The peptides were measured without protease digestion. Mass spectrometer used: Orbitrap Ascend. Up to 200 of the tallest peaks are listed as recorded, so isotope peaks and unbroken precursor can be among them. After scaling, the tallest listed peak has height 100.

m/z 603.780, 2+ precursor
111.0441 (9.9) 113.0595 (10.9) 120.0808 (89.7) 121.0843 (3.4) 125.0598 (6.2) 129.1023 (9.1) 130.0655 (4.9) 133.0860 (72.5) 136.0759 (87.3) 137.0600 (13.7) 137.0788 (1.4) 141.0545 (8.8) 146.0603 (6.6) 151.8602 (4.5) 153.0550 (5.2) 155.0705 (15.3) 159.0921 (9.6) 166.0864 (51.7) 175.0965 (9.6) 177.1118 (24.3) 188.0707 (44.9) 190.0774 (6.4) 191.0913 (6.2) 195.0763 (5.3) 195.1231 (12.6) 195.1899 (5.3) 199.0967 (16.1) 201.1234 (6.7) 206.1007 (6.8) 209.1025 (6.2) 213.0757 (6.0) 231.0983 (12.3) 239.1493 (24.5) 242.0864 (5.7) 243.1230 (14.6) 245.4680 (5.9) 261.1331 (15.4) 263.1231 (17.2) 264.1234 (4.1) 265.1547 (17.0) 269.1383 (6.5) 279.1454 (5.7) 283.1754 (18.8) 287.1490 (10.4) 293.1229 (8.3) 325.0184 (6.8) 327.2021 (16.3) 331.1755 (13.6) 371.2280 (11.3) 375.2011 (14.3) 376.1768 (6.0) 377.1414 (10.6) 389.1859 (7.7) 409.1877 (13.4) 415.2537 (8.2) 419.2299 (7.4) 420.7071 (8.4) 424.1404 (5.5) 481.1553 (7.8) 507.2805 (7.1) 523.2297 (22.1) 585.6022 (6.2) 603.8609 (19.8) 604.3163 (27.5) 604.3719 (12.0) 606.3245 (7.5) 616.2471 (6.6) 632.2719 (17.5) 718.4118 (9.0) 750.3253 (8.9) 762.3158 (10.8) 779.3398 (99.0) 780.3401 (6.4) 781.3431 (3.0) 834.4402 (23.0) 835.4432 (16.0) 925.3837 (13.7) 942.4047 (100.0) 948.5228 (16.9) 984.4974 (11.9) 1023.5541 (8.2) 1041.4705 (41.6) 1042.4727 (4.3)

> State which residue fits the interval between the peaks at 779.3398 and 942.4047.
Peak-to-peak difference 163.0649; matches tyrosine (Y), residue mass 163.0633.

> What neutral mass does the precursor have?
(m/z − 1.00728) × 2 = 1205.545 Da.

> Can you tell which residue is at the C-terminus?
Phenylalanine (F)

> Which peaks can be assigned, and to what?
y1 = 166.0864; y2 = 265.1547; b3 = 389.1859; b5 = 632.2719; b6 = 779.3398; b7 = 942.4047; b8 = 1041.4705; b6-NH3 = 762.3158; b7-NH3 = 925.3837; imm(F) = 120.0808; imm(Y) = 136.0759; imm(F) iso1 = 121.0843; imm(Y) iso1 = 137.0788; b6 iso1 = 780.3401; b6 iso2 = 781.3431; b8 iso1 = 1042.4727

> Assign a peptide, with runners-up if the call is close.
KEMENFYVF
Match probability: 99%